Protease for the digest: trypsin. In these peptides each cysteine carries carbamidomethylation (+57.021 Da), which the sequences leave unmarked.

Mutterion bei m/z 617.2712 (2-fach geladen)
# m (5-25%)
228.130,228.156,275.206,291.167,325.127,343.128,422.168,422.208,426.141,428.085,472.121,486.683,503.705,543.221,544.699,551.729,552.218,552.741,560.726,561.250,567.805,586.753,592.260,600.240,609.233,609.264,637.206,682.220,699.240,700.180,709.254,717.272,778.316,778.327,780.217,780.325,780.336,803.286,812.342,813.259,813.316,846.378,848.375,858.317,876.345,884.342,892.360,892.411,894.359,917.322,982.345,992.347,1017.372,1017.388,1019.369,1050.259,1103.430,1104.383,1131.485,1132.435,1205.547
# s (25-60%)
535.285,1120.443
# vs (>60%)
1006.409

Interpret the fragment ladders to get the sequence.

A neutral mass of 1232.528 Da follows from the precursor at m/z 617.2712 with charge 2+.

The y series is read from the C-terminus and starts from water plus a proton (19.018):
y? 291.167: +272.149 = an open gap
y? 422.208: +131.041 = M
y? 535.285: +113.077 = L/I
y? 778.316: +243.031 = Y(+79.97)
y? 892.360: +114.044 = N
y? 1006.409: +114.049 = N
y? 1120.443: +114.034 = N
Step from the final y ion to the whole peptide (MH+): 113.09 = L/I

In the b series, reading runs from the N-terminus and begins at a proton (1.007):
b2 228.130: +227.123 = a gap, perhaps A + R, or L/I + N, or Q + V
b? 699.240: +471.110 = an open gap
b? 812.342: +113.102 = L/I

From these steps alone: LNNNY(ph)LM[272.149]. I and L are not distinguished.

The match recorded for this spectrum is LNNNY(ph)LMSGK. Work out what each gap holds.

SGK weighs 272.148, for the gap of 272.149.
The peptide's calculated mass is 1232.526 Da.

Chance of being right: 99%
Ion assignments:
m/z 291.167: y3
m/z 422.208: y4
m/z 535.285: y5
m/z 778.316: y6
m/z 892.360: y7
m/z 1006.409: y8
m/z 503.705: y8(2+)
m/z 1120.443: y9
m/z 560.726: y9(2+)
m/z 228.130: b2
m/z 699.240: b5
m/z 812.342: b6
m/z 1103.430: y9-17
m/z 551.729: y9-18(2+)
m/z 552.218: y9-17(2+)
m/z 682.220: b5-17
m/z 472.121: internal NNY(ph)